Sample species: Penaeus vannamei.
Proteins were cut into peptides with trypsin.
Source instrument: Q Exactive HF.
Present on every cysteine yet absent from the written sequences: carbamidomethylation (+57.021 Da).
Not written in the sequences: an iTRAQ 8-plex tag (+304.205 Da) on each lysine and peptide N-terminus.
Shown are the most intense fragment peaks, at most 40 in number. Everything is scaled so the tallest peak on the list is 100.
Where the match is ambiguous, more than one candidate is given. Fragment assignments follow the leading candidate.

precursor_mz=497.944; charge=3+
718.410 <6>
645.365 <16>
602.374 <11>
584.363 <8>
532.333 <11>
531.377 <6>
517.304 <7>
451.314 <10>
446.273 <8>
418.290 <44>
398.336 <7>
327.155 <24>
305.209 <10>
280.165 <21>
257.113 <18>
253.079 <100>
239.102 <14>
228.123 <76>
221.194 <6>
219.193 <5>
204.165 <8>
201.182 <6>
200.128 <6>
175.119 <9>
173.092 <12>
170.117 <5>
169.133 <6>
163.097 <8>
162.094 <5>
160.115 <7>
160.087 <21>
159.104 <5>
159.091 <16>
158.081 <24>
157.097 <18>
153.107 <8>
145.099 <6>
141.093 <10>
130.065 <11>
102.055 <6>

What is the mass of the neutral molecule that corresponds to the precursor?
1490.810 Da [(m/z − 1.00728) × 3].

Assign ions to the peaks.
m/z 175.119: y1
m/z 446.273: y4
m/z 517.304: y5
m/z 645.365: y7
m/z 418.290: b1
m/z 532.333: b3
m/z 718.410: b4
m/z 102.055: immonium E
m/z 159.091: immonium W
m/z 305.209: whole tag

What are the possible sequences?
{"IGGWEGAASAIR": "99%"}

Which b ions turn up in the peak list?
b1, b3 and b4.

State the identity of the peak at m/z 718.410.
The identity of the m/z 718.410 peak is b4: the first 4 residues (IGGW), charge 1+.